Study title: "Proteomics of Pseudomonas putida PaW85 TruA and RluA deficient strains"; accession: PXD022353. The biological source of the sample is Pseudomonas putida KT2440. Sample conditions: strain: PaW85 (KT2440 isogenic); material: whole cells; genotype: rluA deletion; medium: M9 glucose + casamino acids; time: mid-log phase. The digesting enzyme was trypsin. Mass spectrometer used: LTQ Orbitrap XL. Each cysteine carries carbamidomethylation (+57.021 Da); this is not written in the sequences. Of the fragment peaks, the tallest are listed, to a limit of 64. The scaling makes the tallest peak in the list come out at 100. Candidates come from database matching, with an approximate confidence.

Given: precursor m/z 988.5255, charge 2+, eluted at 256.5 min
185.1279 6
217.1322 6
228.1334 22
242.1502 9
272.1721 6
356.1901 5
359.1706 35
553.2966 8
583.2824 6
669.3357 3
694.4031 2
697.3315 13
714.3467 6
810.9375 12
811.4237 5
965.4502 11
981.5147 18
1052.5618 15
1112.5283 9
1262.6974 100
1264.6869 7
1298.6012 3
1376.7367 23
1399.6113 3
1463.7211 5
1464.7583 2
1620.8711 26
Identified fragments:
185.13	int AL
228.13	int LN
242.15	b3
356.19	b4
359.17	int NPF
553.30	y5
583.28	b6-NH3
697.33	b7-NH3
714.35	b7
810.94	y15^2
811.42	b8
981.51	y9
1052.56	y10
1262.70	y12
1376.74	y13
1620.87	y15
Hits:
#1 GALNPFNPLASLDIATSFK - 90%
PTMs: none
Precursor mass error: -2.5 ppm
Intensity explained: 85%
Cleavages seen: 8 of 18
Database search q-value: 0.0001
Protein: DUF748 domain-containing protein (PP_4704, Q88DW4)
Location: 644-662
Taxon: Pseudomonas putida
Measured neutral mass: 1975.036 Da